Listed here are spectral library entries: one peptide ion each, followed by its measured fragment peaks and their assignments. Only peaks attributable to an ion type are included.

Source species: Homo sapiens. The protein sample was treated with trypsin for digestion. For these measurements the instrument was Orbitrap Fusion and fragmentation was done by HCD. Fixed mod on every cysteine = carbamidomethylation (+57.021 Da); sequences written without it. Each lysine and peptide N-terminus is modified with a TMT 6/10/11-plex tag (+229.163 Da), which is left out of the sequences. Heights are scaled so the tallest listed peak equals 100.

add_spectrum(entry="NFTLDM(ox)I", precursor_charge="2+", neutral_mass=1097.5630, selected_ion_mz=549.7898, peaks=[(120.081, 13, "imm(F)"), (132.102, 7, "y1"), (215.139, 17, "y2-CH4SO"), (230.170, 16, "cleaved tag"), (279.136, 12, "y2"), (330.165, 11, "y3-CH4SO"), (344.212, 12, "b1"), (376.153, 6, "y3-H2O"), (394.163, 5, "y3"), (463.286, 5, "a2"), (491.281, 25, "b2"), (517.789, 26, "p-CH4SO 2+"), (518.289, 31, "p-CH4SO 2+ isotope"), (564.333, 6, "a3"), (574.319, 15, "b3-H2O"), (592.329, 56, "b3"), (677.422, 6, "a4"), (687.402, 5, "b4-H2O"), (705.413, 27, "b4"), (820.440, 100, "b5"), (903.477, 9, "b6-CH4SO"), (967.472, 13, "b6")])
ID confidence: 0.99